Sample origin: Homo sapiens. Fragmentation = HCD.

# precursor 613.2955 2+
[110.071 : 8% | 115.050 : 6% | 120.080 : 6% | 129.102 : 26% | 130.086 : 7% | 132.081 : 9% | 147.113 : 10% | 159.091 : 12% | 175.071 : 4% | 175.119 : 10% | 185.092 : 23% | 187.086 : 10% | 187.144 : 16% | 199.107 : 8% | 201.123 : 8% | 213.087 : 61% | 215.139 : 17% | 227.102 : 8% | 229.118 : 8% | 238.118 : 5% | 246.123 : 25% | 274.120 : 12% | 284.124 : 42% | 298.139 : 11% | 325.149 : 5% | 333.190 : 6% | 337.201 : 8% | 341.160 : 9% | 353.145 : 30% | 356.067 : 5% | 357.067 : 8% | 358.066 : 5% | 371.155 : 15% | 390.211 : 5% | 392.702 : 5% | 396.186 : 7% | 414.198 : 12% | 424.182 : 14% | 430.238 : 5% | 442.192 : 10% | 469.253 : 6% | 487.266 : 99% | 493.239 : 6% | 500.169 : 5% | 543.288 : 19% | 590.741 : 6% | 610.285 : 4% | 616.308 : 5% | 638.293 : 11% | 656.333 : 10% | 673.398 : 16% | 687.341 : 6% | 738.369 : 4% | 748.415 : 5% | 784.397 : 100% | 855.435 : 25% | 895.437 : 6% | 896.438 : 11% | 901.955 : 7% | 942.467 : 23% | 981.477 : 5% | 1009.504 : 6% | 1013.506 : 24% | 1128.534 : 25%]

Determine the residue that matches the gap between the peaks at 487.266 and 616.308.
The step is 129.042; glutamate (E) has residue mass 129.043 and matches it.

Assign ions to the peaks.
- 147.113: y1 +K
- 333.190: y2 +W
- 390.211: y3 +G
- 487.266: y4 +P
- 616.308: y5 +E
- 687.341: y6 +A
- 784.397: y7 +P
- 392.702: y7++
- 855.435: y8 +A
- 942.467: y9 +S
- 1013.506: y10 +A
- 1128.534: y11 +D
- 213.087: b2 +PD
- 284.124: b3 +A
- 371.155: b4 +S
- 442.192: b5 +A
- 610.285: b7 +PA
- 129.102: y1-H2O
- 130.086: y1-NH3
- 469.253: y4-H2O
- 353.145: b4-H2O
- 424.182: b5-H2O
- 185.092: a2
- 414.198: a5
- 199.107: int. EP-CO
- 227.102: int. EP
- 298.139: int. PAE
- 341.160: int. PGW
- 638.293: int. PAEPGW
- 159.091: imm W

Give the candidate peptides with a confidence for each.
PDASAPAEPGWK
Estimated confidence: confident, 99%
Other candidates: n/a